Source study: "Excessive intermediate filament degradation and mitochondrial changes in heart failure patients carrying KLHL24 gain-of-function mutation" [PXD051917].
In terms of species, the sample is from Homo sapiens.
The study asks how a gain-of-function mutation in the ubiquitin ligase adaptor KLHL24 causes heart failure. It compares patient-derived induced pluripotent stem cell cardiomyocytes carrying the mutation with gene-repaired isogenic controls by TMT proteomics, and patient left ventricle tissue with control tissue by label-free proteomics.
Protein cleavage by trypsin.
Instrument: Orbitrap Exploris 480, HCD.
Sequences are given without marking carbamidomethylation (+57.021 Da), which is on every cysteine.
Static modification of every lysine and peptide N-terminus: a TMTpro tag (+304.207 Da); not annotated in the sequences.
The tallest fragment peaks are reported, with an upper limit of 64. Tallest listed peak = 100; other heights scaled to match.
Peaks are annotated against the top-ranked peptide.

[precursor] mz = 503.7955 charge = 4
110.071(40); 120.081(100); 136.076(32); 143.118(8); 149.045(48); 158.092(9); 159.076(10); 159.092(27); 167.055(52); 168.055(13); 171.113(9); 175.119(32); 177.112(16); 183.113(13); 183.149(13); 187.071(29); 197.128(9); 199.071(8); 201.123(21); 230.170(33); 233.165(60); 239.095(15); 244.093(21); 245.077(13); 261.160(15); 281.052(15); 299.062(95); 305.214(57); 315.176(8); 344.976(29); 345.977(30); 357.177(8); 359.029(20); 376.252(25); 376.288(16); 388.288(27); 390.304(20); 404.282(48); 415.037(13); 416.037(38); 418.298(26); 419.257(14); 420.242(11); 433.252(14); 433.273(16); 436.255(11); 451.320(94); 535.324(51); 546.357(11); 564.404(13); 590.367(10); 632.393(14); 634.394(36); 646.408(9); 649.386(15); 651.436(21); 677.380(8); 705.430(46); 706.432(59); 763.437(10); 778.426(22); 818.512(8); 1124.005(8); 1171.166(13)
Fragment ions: 305.214 = intact tag, 376.288 = a1, 404.282 = b1, 451.320 = y1, 535.324 = b2, 564.404 = y2, 634.394 = b3, 651.436 = y3, 705.430 = b4, 818.512 = b5
Possible sequences:
  VMVALGEEDLSIK: 0.99
Mods: only the fixed ones | Formula: C77[13C]14H156N16[15N]4O27S | Error: +0.4 ppm | Matched intensity: 24% | Bonds covered: 8 of 12 | Source protein: [Pyruvate dehydrogenase (acetyl-transferring)] kinase isozyme 2, mitochondrial (PDK2, Q15119) | Position in protein: 275-287 | Protein's organism: Homo sapiens | Measured neutral mass: 2011.153 Da